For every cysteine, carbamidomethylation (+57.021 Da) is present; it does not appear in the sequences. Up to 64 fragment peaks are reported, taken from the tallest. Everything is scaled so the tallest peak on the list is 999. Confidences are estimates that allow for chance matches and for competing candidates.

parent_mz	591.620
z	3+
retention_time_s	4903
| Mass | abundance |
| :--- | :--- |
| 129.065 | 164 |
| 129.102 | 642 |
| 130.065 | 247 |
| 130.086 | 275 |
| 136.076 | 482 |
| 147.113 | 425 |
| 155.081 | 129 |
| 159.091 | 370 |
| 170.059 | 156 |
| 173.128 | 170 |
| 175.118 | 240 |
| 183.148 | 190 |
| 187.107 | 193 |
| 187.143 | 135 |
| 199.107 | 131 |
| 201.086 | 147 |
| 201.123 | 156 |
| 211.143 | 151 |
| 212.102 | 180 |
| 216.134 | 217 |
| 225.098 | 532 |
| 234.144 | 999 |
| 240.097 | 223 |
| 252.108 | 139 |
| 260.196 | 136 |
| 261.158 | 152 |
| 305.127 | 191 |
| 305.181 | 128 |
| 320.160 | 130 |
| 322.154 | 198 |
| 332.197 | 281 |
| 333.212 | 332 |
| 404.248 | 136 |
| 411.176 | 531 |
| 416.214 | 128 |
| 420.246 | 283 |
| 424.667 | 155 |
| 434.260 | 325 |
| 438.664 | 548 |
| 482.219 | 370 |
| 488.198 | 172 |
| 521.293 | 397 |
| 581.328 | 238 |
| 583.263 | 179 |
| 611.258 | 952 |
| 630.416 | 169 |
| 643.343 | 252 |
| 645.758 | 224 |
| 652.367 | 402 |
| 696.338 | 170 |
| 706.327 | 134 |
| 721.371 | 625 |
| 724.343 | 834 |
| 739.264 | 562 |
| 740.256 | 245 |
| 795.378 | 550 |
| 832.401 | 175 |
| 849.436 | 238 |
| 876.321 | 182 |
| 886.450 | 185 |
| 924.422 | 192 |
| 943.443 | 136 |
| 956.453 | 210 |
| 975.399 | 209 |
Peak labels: y1 = 147.113, y2 = 234.144, y3 = 333.212, y4 = 420.246, y5 = 521.293, y7 = 721.371, y8 = 849.436, b2 = 225.098, b3 = 411.176, b4 = 482.219, b5 = 611.258, b6 = 724.343, b7 = 795.378, b8 = 924.422, y1-H2O = 129.102, y1-NH3 = 130.086, y2-H2O = 216.134, y8-NH3 = 832.401, y8-H2O^2+ = 416.214, b6-H2O = 706.327, a5 = 583.263, internal SV = 187.107, internal AE = 201.086, imm W = 159.091
Candidate: SHWAELAEQEATSVSK
Conf.: 99%
Mods: none
Calculated mass: 1771.8377 Da
Share of listed intensity explained: 53%
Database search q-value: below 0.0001
Taxon: Mytilus edulis
Neutral mass: 1771.838 Da
Stretches of unproven order: S1-H2, E10-A11

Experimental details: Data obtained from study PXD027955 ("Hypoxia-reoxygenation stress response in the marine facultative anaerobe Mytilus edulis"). Species sampled: Mytilus edulis. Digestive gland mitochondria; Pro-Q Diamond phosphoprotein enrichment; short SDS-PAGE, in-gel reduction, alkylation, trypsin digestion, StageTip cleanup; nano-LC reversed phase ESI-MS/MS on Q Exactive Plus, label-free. Recorded for this sample: material: digestive gland mitochondria; extract: phosphoprotein enrichment; treatment: hypoxia-reoxygenation (10 min anoxia, 15 min reoxygenation). Protein cleavage by trypsin.